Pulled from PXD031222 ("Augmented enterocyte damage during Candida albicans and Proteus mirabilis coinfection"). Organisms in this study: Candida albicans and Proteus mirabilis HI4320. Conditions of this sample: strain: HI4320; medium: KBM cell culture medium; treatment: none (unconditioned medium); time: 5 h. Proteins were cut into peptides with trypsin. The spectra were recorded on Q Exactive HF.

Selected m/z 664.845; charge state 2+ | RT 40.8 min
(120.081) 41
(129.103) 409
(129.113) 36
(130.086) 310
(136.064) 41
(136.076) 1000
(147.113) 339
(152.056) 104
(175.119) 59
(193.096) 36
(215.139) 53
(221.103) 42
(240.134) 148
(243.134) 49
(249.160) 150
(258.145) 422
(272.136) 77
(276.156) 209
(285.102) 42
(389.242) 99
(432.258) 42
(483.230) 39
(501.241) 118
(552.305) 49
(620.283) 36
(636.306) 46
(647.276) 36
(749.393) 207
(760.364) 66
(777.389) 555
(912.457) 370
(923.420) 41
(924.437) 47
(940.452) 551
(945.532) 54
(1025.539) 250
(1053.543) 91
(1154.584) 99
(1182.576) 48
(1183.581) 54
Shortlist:
#1 RDQTYLYIEK (0.99)
Modifications: none
Formula: C60H93N15O19
Share of listed intensity explained: 86%
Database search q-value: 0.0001
Source protein: YcgL domain-containing protein PMI1171 (PMI1171, B4EVV8)
Position in protein: 13-22
Organism: Proteus mirabilis
Precursor neutral mass: 1327.675 Da
Explained peaks:
  136.076 Imm-Y
  777.389 b6
  940.452 b7
  258.145 y2-H2O
  129.103 y1-H2O
  912.457 a7
  147.113 y1
  130.086 y1-NH3
  1025.539 a8
  276.156 y2
  749.393 a6
  501.241 b4
  389.242 y3
  1154.584 y9-H2O
  1053.543 b8
  272.136 b2
  760.364 b6-NH3
  1183.581 b9 isotope
  215.139 int IE-CO
  243.134 int IE
  552.305 y4
  1182.576 b9
  923.420 b7-NH3
  483.230 b4-H2O
  129.113 a1
  647.276 b5-NH3